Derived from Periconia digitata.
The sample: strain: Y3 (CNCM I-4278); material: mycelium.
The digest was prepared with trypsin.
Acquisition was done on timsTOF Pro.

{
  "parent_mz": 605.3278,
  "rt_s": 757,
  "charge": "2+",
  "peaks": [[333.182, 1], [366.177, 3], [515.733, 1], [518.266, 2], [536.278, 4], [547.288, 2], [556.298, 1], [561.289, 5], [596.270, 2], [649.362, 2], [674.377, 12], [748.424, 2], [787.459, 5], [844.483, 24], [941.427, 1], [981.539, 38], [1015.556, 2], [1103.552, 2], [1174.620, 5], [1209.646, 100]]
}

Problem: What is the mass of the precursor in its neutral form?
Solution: 1208.641 Da = 2 × (m/z − 1.00728).

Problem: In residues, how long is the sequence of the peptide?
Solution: 11 residues in total.

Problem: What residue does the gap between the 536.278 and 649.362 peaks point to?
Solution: The separation is 113.084, consistent with leucine or isoleucine (L/I) at residue mass 113.084.

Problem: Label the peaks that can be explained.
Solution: 333.182 [y3 +GTR]; 561.289 [y5 +VE]; 674.377 [y6 +I]; 787.459 [y7 +L]; 844.483 [y8 +G]; 981.539 [y9 +H]; 366.177 [b3 +VEH]; 536.278 [b5 +GL]; 649.362 [b6 +I]; 748.424 [b7 +V]; 547.288 [y10-NH3^2+]; 518.266 [b5-H2O]; 1209.646 [precursor]

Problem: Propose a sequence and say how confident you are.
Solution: VEHGLIVEGTR
Estimated confidence: 0.99

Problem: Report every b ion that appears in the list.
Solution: b3, b5, b6 and b7.